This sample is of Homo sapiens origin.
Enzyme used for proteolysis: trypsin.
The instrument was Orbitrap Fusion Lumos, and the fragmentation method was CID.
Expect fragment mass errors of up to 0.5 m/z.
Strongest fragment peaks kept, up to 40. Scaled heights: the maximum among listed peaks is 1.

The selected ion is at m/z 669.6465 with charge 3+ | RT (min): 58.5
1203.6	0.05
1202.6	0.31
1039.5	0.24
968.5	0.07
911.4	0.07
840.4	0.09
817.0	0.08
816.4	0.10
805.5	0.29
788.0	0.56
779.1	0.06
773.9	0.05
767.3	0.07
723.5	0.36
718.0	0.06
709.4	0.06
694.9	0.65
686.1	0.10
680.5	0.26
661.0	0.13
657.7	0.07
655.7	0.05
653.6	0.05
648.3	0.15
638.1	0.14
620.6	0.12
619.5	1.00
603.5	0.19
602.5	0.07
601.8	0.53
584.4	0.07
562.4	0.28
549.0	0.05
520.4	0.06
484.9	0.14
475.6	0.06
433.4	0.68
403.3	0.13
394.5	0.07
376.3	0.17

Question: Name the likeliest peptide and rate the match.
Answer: HGDQEIC[+57.0215]AQYWGEGK[+229.1629], 99%

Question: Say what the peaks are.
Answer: 619.5 = y4, 433.4 = y2, 694.9 = b11++, 788.0 = b13++, 601.8 = b10++, 723.5 = b12++, 1202.6 = b10, 805.5 = y5, 562.4 = y3, 680.5 = b6, 1039.5 = b9, 376.3 = y1, 484.9 = y6++, 403.3 = y5++, 620.6 = y4 M+1, 816.4 = b14++, 686.1 = b11-H2O++, 840.4 = b7, 968.5 = y6, 584.4 = y8++, 911.4 = b8, 520.4 = b9++, 779.1 = b13-H2O++, 1203.6 = b10 M+1, 549.0 = y7++

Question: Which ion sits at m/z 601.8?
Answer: The m/z 601.8 peak is b10++, meaning the first 10 residues (HGDQEICAQY), charge 2+.

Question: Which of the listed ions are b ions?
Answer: b6, b7, b8, b9, b10, b11, b12, b13 and b14.

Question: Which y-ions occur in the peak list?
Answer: y1, y2, y3, y4, y5, y6, y7 and y8.